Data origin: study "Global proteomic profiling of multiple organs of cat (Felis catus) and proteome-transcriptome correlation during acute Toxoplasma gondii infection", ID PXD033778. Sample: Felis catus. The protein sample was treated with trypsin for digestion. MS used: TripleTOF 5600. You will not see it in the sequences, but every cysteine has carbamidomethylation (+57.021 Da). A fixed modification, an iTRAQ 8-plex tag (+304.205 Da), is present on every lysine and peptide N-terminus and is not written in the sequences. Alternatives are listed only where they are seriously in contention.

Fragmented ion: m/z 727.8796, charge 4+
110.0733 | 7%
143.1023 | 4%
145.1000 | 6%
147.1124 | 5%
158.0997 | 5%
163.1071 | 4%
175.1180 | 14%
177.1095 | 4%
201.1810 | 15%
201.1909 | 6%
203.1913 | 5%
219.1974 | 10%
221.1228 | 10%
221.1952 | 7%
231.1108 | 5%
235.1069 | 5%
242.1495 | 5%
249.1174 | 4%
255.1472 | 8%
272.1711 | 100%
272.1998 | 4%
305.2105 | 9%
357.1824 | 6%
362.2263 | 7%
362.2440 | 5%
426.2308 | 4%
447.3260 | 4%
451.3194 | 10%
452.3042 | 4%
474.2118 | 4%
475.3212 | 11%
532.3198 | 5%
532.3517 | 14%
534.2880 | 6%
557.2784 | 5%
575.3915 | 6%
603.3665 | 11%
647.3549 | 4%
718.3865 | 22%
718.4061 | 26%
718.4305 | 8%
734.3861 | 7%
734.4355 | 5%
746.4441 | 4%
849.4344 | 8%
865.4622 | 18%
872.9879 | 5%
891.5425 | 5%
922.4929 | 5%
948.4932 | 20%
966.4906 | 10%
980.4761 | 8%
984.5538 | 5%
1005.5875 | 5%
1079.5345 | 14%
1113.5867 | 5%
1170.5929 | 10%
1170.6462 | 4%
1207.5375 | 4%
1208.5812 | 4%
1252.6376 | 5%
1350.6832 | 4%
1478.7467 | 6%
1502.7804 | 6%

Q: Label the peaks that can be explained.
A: {"175.1180": "y1 +R", "272.1711": "y2 +P", "1350.6832": "y9", "1478.7467": "y10 +Q", "362.2263": "b1 +G", "475.3212": "b2 +L", "603.3665": "b4 +GA", "718.4061": "b5 +D", "865.4622": "b6 +F", "1113.5867": "b8 +TF", "1170.5929": "b9 +G", "255.1472": "y2-NH3", "1208.5812": "y19-H2O²⁺", "948.4932": "b7-H2O", "1252.6376": "b18-H2O²⁺", "447.3260": "a2", "242.1495": "IQ internal", "305.2105": "whole tag"}

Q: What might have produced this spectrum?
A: GLGADFTFGFIQVMDGEKDPR
Confidence: 0.99
Not ruled out: none in contention